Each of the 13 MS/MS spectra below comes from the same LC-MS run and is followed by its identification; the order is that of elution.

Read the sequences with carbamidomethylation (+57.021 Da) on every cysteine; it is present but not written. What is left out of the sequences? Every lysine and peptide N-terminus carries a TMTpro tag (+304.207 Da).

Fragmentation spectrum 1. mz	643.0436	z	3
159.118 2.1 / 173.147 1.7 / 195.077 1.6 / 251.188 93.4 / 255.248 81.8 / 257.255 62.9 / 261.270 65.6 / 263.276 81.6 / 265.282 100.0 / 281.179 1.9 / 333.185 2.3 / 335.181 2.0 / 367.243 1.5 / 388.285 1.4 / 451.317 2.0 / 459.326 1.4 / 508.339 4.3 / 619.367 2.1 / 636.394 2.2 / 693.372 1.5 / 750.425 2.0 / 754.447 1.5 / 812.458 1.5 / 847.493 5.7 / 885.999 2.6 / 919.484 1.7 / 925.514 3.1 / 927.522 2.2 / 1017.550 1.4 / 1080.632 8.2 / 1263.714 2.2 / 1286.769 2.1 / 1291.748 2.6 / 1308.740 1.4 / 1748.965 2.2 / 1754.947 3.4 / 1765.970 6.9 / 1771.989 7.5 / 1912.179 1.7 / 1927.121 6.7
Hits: {"KGDGNPNQGK": "90%"}
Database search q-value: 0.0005
Peak labels: 451.317 y1, 508.339 y2, 636.394 y3, 847.493 y5, 1080.632 b5, 1291.748 b7, 619.367 y3-NH3, 1927.121 precursor

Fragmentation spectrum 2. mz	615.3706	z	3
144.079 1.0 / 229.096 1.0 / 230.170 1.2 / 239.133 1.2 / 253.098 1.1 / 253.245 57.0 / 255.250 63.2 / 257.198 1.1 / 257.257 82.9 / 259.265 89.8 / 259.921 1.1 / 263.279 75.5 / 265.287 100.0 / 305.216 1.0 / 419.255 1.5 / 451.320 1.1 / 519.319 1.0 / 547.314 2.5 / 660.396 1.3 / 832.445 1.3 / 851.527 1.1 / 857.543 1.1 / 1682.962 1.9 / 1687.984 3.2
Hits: {"NQIGDKEK": "90%"}
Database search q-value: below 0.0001
Peak labels: 451.320 y1, 419.255 b1, 547.314 b2, 660.396 b3, 832.445 b5, 519.319 a2, 305.216 intact tag

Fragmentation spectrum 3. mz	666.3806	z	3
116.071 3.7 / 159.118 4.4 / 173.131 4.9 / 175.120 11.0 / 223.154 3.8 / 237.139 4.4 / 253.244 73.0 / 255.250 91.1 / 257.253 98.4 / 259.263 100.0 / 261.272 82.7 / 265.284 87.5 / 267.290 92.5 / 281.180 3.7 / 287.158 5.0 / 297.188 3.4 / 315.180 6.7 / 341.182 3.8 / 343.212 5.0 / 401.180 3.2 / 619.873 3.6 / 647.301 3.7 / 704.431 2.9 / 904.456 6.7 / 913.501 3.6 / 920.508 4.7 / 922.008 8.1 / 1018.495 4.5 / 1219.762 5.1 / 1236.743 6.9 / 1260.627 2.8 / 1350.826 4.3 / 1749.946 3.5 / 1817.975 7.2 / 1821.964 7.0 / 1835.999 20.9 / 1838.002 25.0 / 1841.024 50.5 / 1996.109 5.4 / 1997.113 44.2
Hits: {"KLENGSITQNER": "90%"}
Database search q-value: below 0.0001
Peak labels: 175.120 y1, 904.456 y8, 1018.495 y9, 1260.627 y11, 1350.826 b7, 401.180 y3-NH3

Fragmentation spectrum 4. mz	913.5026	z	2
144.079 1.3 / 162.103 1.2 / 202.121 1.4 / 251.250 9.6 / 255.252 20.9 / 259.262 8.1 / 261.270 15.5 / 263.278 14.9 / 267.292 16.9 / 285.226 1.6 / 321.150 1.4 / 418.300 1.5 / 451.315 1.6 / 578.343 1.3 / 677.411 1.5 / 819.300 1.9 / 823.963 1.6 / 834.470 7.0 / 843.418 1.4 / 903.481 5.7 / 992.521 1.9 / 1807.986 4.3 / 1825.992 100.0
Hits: {"LSNQSPMSPEK": "90%"}
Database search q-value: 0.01
Source protein: Trans-Golgi network integral membrane protein 2 (Tgoln2, A0A9J7GGY1)
Residues: 186-196
Peak labels: 451.315 y1, 677.411 y3, 992.521 y6, 418.300 b1, 834.470 b5, 1825.992 precursor

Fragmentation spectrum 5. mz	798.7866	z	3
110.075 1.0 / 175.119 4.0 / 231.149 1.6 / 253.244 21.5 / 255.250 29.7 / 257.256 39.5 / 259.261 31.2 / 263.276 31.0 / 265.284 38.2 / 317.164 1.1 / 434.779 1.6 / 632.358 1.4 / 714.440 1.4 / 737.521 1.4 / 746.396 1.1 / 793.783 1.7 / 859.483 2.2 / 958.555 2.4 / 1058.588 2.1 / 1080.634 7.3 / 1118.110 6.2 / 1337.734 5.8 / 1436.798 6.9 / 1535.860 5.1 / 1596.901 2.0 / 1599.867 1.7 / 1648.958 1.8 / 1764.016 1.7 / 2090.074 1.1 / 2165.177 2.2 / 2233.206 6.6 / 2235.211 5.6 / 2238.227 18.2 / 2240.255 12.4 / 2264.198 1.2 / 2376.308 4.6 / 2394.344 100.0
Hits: {"KMPDQEVVINCAIIR": "90%"}
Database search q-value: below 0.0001
Peak labels: 175.119 y1, 632.358 y5, 746.396 y6, 859.483 y7, 958.555 y8, 737.521 b1, 434.779 b2²⁺, 1080.634 b4, 1337.734 b6, 1436.798 b7, 1535.860 b8, 1648.958 b9, 2394.344 precursor

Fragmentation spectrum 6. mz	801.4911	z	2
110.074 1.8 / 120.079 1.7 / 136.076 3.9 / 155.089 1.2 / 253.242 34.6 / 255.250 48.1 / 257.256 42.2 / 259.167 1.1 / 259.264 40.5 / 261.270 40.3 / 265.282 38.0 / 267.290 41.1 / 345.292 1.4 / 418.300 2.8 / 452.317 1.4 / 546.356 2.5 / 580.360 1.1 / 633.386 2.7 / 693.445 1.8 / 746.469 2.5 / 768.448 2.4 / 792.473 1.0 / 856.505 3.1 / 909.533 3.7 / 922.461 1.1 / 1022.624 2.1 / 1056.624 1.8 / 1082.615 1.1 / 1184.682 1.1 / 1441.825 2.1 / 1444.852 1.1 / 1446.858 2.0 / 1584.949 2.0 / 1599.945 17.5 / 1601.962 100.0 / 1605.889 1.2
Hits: {"IQSIYLEK": "90%"}
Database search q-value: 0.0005
Peak labels: 580.360 y2, 693.445 y3, 856.505 y4, 1056.624 y6, 1184.682 y7, 418.300 b1, 546.356 b2, 633.386 b3, 746.469 b4, 909.533 b5, 1022.624 b6, 792.473 precursor-H2O²⁺, 1601.962 precursor, 136.076 Imm-Y

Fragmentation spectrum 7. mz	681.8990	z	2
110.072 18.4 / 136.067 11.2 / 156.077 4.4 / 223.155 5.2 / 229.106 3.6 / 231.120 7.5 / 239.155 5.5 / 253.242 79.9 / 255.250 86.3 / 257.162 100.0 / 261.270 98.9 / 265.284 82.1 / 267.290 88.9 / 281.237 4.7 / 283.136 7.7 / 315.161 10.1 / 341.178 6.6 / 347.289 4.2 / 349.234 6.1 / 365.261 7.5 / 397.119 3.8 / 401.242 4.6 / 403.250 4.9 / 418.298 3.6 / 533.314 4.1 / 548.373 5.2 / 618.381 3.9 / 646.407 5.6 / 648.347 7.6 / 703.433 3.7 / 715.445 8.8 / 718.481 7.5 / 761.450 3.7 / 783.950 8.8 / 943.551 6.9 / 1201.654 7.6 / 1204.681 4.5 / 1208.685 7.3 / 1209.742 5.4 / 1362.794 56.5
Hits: {"DIDLLSQVR": "90%"}
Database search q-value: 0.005
Peak labels: 715.445 y6, 943.551 y8, 648.347 b3, 761.450 b4, 257.162 y2-NH3, 1362.794 precursor

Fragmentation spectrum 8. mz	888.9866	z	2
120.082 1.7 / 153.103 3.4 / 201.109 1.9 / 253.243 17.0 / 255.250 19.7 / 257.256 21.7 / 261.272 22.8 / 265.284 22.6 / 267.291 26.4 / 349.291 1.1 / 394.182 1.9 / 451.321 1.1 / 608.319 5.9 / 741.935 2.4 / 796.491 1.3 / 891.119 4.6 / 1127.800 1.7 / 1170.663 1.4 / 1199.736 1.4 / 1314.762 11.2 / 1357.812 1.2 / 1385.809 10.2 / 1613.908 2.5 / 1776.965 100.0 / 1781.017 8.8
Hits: {"TSDPFETMLK": "90%"}
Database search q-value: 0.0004
Peak labels: 451.321 y1, 796.491 y4, 608.319 b3, 1776.965 precursor, 120.082 Imm-F

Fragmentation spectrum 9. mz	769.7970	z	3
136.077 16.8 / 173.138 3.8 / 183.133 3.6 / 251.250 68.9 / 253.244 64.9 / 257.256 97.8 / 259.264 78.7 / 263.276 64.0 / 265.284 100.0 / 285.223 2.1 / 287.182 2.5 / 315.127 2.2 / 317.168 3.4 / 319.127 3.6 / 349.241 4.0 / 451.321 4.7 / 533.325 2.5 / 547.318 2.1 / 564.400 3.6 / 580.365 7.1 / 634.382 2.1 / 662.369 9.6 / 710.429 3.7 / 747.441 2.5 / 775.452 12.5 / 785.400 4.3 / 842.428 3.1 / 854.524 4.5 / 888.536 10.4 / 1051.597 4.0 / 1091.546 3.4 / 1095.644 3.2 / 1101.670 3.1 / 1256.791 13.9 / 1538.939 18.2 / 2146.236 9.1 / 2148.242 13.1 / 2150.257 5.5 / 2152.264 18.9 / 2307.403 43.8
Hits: {"DIELLYPFKEK": "90%"}
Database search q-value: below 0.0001
Peak labels: 451.321 y1, 580.365 y2, 1256.791 y5, 710.429 y6²⁺, 533.325 b2, 662.369 b3, 775.452 b4, 888.536 b5, 1051.597 b6, 136.077 Imm-Y

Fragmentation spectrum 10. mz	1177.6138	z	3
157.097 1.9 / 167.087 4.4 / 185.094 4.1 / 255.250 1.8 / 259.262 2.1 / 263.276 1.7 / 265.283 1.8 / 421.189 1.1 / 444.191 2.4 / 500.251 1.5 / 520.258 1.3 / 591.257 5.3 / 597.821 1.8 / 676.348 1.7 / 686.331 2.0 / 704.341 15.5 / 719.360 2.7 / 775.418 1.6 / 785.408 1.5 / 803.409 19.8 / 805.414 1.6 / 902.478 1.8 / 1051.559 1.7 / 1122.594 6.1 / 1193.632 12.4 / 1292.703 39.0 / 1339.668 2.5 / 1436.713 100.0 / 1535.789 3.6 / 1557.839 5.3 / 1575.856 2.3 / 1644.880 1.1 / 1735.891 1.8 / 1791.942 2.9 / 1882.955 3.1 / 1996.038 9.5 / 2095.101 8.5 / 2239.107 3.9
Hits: {"VLSGSSSEAAVPSVCFLVPPPNQEAQEAVTR": "90%"}
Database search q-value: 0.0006
Source protein: Plectin (LOC113834516, A0A8C2MMF7)
Residues: 986-1016
Peak labels: 1339.668 y12, 1436.713 y13, 1535.789 y14, 2239.107 y20, 1051.559 b8, 1122.594 b9, 1193.632 b10, 1292.703 b11, 1575.856 b14, 1735.891 b15, 1882.955 b16, 1996.038 b17, 2095.101 b18, 1557.839 b14-H2O, 157.097 int PS-CO, 185.094 int PS, 421.189 int CFL, 444.191 int PSVC, 520.258 int VCFL, 591.257 int PSVCF, 704.341 int PSVCFL

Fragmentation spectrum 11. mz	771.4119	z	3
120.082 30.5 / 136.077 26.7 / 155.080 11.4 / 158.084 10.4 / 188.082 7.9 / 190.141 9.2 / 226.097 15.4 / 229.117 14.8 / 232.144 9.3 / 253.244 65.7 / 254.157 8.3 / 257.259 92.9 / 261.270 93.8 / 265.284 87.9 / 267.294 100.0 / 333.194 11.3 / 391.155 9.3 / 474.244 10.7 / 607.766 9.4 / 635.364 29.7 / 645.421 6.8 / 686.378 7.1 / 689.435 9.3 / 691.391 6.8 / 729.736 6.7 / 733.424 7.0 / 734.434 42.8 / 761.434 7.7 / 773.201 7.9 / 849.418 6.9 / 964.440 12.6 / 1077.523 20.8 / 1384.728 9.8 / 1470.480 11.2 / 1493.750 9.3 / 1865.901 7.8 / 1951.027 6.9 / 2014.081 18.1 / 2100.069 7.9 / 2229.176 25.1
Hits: {"TTQVPQYILDDFIQNGR": "90%"}
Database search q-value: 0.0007
Peak labels: 232.144 y2, 474.244 y4, 849.418 y7, 964.440 y8, 1077.523 y9, 635.364 b3, 734.434 b4, 120.082 Imm-F, 136.077 Imm-Y

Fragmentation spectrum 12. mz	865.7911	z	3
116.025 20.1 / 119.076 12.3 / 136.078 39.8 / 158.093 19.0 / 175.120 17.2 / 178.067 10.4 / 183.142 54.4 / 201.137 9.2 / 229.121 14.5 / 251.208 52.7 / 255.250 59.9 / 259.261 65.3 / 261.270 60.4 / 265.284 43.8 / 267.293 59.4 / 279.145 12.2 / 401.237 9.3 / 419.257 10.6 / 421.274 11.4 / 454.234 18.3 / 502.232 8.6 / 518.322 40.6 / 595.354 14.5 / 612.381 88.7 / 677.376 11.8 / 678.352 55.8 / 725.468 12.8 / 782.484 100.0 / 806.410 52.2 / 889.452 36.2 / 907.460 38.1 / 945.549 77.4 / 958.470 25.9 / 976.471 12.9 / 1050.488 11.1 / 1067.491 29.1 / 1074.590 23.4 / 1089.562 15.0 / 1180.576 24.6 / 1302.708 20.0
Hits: {"NVCQTCLLDLEYGLPIQVR": "99%"}
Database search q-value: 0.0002
Source protein: Pre-mRNA-splicing factor RBM22 (Rbm22, A0A8C2MDD4)
Residues: 79-97
Peak labels: 175.120 y1, 612.381 y5, 725.468 y6, 782.484 y7, 945.549 y8, 1074.590 y9, 1302.708 y11, 419.257 b1, 518.322 b2, 678.352 b3, 806.410 b4, 907.460 b5, 1067.491 b6, 1180.576 b7, 158.093 y1-NH3, 595.354 y5-NH3, 889.452 b5-H2O, 502.232 int CLLD, 136.078 Imm-Y

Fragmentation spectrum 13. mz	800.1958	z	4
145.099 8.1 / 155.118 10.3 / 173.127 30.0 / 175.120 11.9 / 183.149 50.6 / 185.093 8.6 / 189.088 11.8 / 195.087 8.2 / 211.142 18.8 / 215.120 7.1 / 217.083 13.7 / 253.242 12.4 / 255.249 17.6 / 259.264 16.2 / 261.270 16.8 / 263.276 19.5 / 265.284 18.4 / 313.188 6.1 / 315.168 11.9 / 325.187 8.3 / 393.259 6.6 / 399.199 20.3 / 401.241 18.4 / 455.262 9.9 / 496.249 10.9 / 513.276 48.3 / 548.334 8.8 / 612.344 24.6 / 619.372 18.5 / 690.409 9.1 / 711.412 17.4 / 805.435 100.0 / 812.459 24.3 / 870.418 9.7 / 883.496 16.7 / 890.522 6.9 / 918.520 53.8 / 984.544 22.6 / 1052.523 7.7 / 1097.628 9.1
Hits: {"VGSAADIPINISETDLSLLTATVVPPSGR": "90%"}
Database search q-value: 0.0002
Peak labels: 175.120 y1, 513.276 y5, 612.344 y6, 711.412 y7, 812.459 y8, 883.496 y9, 984.544 y10, 1097.628 y11, 548.334 b3, 619.372 b4, 690.409 b5, 805.435 b6, 918.520 b7, 399.199 y4-NH3, 496.249 y5-NH3, 890.522 a7, 183.149 int IP-CO, 185.093 int PS, 189.088 int SE-CO, 211.142 int IP, 217.083 int SE, 315.168 int NIS, 325.187 int PIN

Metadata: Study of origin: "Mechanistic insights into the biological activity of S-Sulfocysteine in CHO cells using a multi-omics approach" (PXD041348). organism=Cricetulus griseus. The study examines how S-sulfocysteine, a cysteine derivative used in feeds, is taken up and metabolized by antibody-producing CHO-K1 GS cells during a fed-batch process. Cells fed cysteine or S-sulfocysteine were sampled over culture days for metabolomics and TMT-based proteomics. These runs are high-pH fractions of one TMT-multiplexed day-10 proteome sample. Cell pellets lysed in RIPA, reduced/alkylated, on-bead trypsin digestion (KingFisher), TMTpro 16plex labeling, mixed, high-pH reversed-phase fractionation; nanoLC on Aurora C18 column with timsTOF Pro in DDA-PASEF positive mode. Conditions of this sample: run type: fraction series; strain: CHO-K1 GS; material: cells; extract: tryptic peptides, high pH reversed-phase fraction; fraction: fraction 3. Protein digestion was performed with trypsin. Tandem mass spectra were obtained on timsTOF Pro.